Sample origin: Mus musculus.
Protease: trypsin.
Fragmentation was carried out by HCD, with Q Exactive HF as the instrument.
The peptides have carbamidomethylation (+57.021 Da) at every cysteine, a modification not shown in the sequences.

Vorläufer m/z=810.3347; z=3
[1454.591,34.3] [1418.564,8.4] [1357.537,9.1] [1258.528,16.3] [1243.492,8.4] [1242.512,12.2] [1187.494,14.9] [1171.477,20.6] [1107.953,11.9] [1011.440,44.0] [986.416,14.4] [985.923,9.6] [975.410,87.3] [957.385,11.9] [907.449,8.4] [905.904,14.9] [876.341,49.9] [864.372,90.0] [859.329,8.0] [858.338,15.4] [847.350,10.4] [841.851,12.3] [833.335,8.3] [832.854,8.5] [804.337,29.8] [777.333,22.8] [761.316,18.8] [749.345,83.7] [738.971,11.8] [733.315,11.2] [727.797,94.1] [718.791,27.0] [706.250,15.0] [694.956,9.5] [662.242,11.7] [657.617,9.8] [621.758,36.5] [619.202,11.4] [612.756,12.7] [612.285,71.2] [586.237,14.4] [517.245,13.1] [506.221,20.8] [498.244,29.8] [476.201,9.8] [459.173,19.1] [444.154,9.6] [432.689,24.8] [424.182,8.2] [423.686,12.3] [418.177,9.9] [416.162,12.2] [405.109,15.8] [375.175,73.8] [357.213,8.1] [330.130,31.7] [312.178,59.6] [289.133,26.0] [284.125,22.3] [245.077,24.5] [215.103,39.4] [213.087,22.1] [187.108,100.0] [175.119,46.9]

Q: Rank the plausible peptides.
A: {"DVDECKEVPDACFN[Deamidated]HNGEHR": "almost certain"}

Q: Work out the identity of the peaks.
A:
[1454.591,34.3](y12) [1418.564,8.4](b12) [1357.537,9.1](y11) [1258.528,16.3](b11) [1243.492,8.4](n/a) [1242.512,12.2](y10) [1187.494,14.9](b10) [1171.477,20.6](y9) [1107.953,11.9](y18^2) [1011.440,44.0](y8) [986.416,14.4](n/a) [985.923,9.6](y16^2) [975.410,87.3](b8) [957.385,11.9](n/a) [907.449,8.4](n/a) [905.904,14.9](y15^2) [876.341,49.9](b7) [864.372,90.0](y7) [859.329,8.0](n/a) [858.338,15.4](b7-18) [847.350,10.4](y7-17) [841.851,12.3](y14^2) [833.335,8.3](y14-17^2) [832.854,8.5](y14-18^2) [804.337,29.8](parent-18^3) [777.333,22.8](y13^2) [761.316,18.8](n/a) [749.345,83.7](y6) [738.971,11.8](y18^3) [733.315,11.2](n/a) [727.797,94.1](y12^2) [718.791,27.0](y12-18^2) [706.250,15.0](PDACFN[Deamidated] internal) [694.956,9.5](n/a) [662.242,11.7](n/a) [657.617,9.8](n/a) [621.758,36.5](y10^2) [619.202,11.4](b5) [612.756,12.7](y10-18^2) [612.285,71.2](y5) [586.237,14.4](y9^2) [517.245,13.1](CKEV internal) [506.221,20.8](y8^2) [498.244,29.8](y4) [476.201,9.8](n/a) [459.173,19.1](b4) [444.154,9.6](PDAC internal) [432.689,24.8](y7^2) [424.182,8.2](n/a) [423.686,12.3](y7-18^2) [418.177,9.9](ECK internal) [416.162,12.2](n/a) [405.109,15.8](DEC internal) [375.175,73.8](y6^2) [357.213,8.1](KEV internal) [330.130,31.7](b3) [312.178,59.6](y2) [289.133,26.0](CK internal) [284.125,22.3](PDA internal) [245.077,24.5](DE internal) [215.103,39.4](b2) [213.087,22.1](PD internal) [187.108,100.0](a2) [175.119,46.9](y1)